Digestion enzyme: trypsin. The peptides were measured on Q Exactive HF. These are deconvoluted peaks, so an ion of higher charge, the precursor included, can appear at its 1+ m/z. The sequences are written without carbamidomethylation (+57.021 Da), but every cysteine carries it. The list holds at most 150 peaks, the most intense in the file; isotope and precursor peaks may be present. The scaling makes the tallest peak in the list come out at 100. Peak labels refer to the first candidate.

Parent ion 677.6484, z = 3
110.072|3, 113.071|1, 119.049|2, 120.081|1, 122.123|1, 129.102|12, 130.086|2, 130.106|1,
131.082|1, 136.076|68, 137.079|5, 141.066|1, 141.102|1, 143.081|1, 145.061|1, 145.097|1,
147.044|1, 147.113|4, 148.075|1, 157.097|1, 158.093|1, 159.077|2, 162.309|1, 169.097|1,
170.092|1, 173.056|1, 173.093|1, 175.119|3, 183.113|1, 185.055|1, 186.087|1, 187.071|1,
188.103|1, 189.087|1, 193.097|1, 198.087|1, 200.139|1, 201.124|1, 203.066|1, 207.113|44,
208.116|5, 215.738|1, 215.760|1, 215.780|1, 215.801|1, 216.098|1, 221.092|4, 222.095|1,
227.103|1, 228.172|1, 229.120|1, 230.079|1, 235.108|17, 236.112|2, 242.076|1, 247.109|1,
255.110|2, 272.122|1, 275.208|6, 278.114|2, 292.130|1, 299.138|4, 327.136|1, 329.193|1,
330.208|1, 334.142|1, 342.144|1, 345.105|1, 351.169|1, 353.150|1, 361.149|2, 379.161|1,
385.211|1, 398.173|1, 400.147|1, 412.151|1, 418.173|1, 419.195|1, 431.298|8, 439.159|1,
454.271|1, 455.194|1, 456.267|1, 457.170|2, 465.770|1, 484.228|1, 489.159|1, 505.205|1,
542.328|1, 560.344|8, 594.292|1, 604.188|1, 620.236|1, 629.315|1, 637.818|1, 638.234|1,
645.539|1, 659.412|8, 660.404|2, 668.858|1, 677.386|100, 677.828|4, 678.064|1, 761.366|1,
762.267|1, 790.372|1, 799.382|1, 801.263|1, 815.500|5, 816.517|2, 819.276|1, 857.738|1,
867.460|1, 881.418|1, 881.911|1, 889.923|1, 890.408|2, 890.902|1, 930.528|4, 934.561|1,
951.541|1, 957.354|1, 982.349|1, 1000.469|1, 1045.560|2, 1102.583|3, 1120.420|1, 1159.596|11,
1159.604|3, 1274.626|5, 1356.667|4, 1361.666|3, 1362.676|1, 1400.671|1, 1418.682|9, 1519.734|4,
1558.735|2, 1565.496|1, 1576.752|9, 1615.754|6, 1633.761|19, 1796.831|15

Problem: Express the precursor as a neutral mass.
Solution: Neutral mass = 3 × (m/z − 1.00728) = 2029.923 Da.

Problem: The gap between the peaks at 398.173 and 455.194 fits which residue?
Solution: They sit 57.021 apart, and that matches glycine (G) (residue mass 57.021).

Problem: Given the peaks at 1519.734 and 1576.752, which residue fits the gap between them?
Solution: The gap amounts to 57.018; the matching residue is glycine (G) at residue mass 57.021.

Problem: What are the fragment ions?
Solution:
| m/z | ion |
|---|---|
| 147.113 | y1+ +K |
| 275.208 | y2+ +K |
| 431.298 | y4+ +GV |
| 560.344 | y5+ +E |
| 659.412 | y6+ +V |
| 330.208 | y6++ |
| 815.500 | y8+ +GV |
| 930.528 | y9+ +D |
| 465.770 | y9++ |
| 1045.560 | y10+ +D |
| 1102.583 | y11+ +G |
| 1159.596 | y12+ +G |
| 1274.626 | y13+ +D |
| 637.818 | y13++ |
| 1361.666 | y14+ +S |
| 1418.682 | y15+ +G |
| 1519.734 | y16+ +T |
| 1576.752 | y17+ +G |
| 1633.761 | y18+ +G |
| 1796.831 | y19+ +Y |
| 235.108 | b2+ +AY |
| 398.173 | b3+ +Y |
| 455.194 | b4+ +G |
| 129.102 | y1-H2O+ |
| 130.086 | y1-NH3+ |
| 542.328 | y5-H2O+ |
| 629.315 | y13-NH3++ |
| 1400.671 | y15-H2O+ |
| 1558.735 | y17-H2O+ |
| 1615.754 | y18-H2O+ |
| 889.923 | y19-H2O++ |
| 890.408 | y19-NH3++ |
| 207.113 | a2+ |
| 131.082 | internal GT-CO |
| 141.066 | internal GT-H2O |
| 145.061 | internal GS |
| 157.097 | internal GV |
| 159.077 | internal GT |
| 173.056 | internal DG |
| 185.055 | internal SD-H2O |
| 187.071 | internal EG |
| 193.097 | internal YG-CO |
| 198.087 | internal GGT-H2O |
| 201.124 | internal VE-CO |
| 203.066 | internal SD |
| 216.098 | internal GGT |
| 221.092 | internal YG |
| 228.172 | internal VK |
| 229.120 | internal VE |
| 230.079 | internal DGG |
| 278.114 | internal YGG |
| 299.138 | internal YY-CO |
| 327.136 | internal YY |
| 345.105 | internal DGGD |
| 379.161 | internal YGGT |
| 385.211 | internal GVVE |
| 136.076 | imm. Y |
| 130.106 | y1-H2O+ isotope |
| 137.079 | imm. Y isotope |
| 208.116 | a2+ isotope |
| 222.095 | internal YG isotope |
| 236.112 | b2+ isotope |
| 890.902 | y19-NH3++ isotope |
| 1362.676 | y14+ isotope |

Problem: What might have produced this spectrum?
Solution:
#1 AYYGGTGSDGGDDGVVEGVKK (near certain)

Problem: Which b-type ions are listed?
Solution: b2, b3 and b4.

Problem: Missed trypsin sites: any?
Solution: The missed-cleavage count is 1, with no cut after K20.

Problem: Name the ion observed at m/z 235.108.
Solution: The signal at m/z 235.108 is annotated b2+: the first 2 residues (AY), charge 1+.